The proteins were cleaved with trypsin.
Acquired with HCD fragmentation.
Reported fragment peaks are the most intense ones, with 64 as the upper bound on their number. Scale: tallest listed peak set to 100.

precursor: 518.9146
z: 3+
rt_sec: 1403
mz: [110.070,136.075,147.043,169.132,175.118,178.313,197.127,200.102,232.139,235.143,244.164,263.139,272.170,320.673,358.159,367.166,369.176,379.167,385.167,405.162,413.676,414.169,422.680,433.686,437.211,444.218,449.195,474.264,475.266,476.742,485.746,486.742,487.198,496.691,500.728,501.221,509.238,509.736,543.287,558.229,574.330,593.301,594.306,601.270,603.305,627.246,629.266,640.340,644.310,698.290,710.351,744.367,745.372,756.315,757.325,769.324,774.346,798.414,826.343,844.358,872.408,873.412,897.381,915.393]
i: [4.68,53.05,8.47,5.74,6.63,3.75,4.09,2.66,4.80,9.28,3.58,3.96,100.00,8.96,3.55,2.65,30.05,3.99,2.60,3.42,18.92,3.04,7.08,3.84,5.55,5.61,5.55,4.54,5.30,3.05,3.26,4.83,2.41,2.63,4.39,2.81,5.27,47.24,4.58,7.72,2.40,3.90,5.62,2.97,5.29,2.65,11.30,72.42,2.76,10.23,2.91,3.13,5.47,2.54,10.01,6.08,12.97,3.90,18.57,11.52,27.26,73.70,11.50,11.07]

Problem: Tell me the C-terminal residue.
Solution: Arginine (R)

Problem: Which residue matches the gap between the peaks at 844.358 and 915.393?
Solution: The match is alanine (A): gap 71.035, residue mass 71.037.

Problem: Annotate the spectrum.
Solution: 175.118: y1; 272.170: y2; 444.218: y4; 543.287: y5; 640.340: y6; 320.673: y6(2+); 798.414: y8; 487.198: b4; 558.229: b5; 629.266: b6; 757.325: b7; 379.167: b7(2+); 844.358: b8; 422.680: b8(2+); 915.393: b9; 263.139: y5-H2O(2+); 826.343: b8-H2O; 413.676: b8-H2O(2+); 414.169: b8-NH3(2+); 897.381: b9-H2O; 449.195: b9-H2O(2+); 601.270: a6; 169.132: int PV-CO; 197.127: int PV; 200.102: int AQ; 369.176: int PVGD; 110.070: H immonium; 136.075: Y immonium

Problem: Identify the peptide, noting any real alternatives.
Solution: AYHN[Deamidated]AAQSAPVGDPR
Posterior probability: 0.95
Competing matches: -

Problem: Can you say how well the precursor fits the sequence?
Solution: Compared with the calculated m/z (518.9147), the error amounts to -0.2 ppm.

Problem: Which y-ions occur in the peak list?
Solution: y1, y2, y4, y5, y6 and y8.

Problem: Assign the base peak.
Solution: The peak at m/z 272.170 is the ion y2, which here means the last 2 residues (PR), charge 1+.